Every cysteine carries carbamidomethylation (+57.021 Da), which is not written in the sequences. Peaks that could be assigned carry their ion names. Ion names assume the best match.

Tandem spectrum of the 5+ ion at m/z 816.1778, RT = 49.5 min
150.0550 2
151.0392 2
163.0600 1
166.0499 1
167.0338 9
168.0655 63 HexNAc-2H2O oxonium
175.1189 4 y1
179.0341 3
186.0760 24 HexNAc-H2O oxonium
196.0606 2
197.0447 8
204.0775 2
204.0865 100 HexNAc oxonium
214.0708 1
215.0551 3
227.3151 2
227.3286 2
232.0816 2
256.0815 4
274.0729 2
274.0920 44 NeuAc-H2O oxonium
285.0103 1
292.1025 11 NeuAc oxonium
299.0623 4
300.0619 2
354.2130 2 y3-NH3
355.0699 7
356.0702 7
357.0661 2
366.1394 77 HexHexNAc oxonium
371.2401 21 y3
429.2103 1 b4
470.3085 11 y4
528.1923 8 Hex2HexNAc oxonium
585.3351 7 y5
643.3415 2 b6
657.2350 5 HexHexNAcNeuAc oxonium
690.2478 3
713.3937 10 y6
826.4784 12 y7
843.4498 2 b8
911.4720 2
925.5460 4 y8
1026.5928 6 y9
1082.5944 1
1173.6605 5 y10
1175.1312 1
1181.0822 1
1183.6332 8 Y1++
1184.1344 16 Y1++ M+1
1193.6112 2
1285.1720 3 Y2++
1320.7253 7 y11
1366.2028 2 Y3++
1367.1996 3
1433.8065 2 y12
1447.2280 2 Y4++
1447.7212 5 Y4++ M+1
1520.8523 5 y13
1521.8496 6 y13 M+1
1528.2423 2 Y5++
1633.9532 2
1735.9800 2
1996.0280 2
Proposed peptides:
1. VSN(HexNAc4Hex5NeuAc1)QTLSLFFTVLQDVPVR	strong, 90%
Mods: an N-glycan of composition HexNAc4Hex5NeuAc1 on N3
Elemental formula: C172H278N30O82
Error: +0.5 ppm
Explained intensity: 84%
Bond coverage: 13 of 18
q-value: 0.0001

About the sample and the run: Conditions of this sample: material: plasma. Peptides were produced with trypsin as the protease. Tandem mass spectra were obtained by HCD.